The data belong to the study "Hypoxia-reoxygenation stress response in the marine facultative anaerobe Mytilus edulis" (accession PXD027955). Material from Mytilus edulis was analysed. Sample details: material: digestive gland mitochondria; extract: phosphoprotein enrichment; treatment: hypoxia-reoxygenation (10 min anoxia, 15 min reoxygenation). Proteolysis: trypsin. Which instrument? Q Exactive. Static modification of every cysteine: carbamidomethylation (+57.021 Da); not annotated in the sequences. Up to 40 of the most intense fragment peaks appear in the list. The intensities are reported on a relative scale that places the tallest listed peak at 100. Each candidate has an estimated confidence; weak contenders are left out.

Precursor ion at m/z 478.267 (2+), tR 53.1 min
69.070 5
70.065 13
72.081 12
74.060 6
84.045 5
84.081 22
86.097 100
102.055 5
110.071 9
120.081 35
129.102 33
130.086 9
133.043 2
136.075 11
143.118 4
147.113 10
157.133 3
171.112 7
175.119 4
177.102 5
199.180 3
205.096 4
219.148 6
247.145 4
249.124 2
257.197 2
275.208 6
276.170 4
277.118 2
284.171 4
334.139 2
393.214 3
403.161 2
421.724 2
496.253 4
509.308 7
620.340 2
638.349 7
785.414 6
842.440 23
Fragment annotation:
  86.097 immonium L/I
  120.081 immonium F
  129.102 y1-H2O
  842.440 y7
  84.081 immonium K-NH3
  147.113 y1
  130.086 y1-NH3
  509.308 y4
  171.112 b2
  638.349 y5
  275.208 y2
  785.414 y6
  102.055 immonium E
  84.045 immonium E-H2O
  177.102 int GF-CO
  143.118 a2
  205.096 int GF
  276.170 int FK
  393.214 y6 2+
  421.724 y7 2+
  334.139 int GFE
  620.340 y5-H2O
  277.118 int FE
  249.124 int FE-CO
  257.197 y2-H2O
Shortlist:
1) IGFESFKK [0.99]
Mods: none
Calculated monoisotopic mass: 954.5175 Da
Share of listed intensity explained: 78%
Bonds covered: 6 of 7
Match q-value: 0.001
From protein: NAD(P)H oxidase (H2O2-forming) (MEDL_7909, A0A8S3QDP3)
Protein's organism: Mytilus edulis
Measured neutral mass: 954.519 Da
Stretches of unproven order: S5-F6